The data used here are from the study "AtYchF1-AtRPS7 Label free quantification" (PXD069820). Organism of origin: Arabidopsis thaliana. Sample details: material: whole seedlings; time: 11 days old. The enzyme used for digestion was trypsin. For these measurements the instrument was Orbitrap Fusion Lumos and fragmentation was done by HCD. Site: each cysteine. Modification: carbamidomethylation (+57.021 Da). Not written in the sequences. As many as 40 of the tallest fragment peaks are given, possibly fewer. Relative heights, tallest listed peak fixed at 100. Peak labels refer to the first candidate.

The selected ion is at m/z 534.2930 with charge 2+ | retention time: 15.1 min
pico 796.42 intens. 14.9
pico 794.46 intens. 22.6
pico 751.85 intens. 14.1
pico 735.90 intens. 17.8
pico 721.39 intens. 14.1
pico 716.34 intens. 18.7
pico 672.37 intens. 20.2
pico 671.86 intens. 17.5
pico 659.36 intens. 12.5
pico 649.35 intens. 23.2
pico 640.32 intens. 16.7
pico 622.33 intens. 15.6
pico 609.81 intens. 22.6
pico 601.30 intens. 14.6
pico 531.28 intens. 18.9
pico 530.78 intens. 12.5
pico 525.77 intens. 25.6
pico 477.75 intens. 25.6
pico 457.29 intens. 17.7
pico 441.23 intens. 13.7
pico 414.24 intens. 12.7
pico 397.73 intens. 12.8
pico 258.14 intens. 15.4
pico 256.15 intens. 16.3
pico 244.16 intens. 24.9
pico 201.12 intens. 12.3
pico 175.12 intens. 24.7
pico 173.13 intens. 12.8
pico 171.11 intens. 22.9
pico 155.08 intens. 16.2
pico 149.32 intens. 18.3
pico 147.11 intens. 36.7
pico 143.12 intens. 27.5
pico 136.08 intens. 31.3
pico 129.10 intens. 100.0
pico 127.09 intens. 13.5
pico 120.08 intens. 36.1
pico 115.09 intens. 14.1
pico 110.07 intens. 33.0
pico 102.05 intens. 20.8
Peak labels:
147.11 y1
244.16 y2
457.29 y4
794.46 y7
397.73 y7 2+
477.75 y8 2+
129.10 y1-H2O
110.07 imm H
Assignment: LCSHLGRPK (almost certain)
Formula: C45H78N16O12S
Monoisotopic mass: 1066.5706 Da
Precursor error: +0.8 ppm
Matched intensity: 32%
Precursor neutral mass: 1066.571 Da
Stretches of unproven order: S3-L5, G6-R7